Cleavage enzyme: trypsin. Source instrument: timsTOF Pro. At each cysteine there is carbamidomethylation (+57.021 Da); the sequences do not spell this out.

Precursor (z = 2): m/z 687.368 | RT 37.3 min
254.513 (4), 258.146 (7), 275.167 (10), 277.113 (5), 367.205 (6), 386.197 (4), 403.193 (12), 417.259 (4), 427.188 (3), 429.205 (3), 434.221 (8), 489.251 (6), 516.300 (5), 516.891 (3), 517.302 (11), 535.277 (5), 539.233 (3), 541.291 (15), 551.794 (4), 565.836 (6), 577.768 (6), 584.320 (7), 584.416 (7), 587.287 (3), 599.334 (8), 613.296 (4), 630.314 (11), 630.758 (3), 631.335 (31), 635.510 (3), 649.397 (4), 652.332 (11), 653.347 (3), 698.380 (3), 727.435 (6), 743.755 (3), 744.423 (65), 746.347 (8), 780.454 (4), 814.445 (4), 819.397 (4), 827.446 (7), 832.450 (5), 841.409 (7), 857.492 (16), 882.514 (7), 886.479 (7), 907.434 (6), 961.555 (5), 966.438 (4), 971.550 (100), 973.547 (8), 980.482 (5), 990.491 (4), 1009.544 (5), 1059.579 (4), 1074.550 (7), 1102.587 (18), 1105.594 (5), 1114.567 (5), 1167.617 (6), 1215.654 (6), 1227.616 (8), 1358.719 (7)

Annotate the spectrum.
971.55 -> y8 | 744.42 -> y6 | 631.34 -> y5 | 1102.59 -> y9 | 857.49 -> y7 | 403.19 -> b4 | 630.31 -> b6 | 275.17 -> y2 | 1227.62 -> b11 | 599.33 -> y10-H2O++ | 258.15 -> y2-NH3 | 841.41 -> b8-NH3 | 1215.65 -> y10 | 516.30 -> y4 | 551.79 -> y9++ | 613.30 -> b6-NH3 | 386.20 -> y3-NH3

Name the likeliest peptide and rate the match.
ASLMNLLDLQQK - 0.99

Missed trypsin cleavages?
No, none.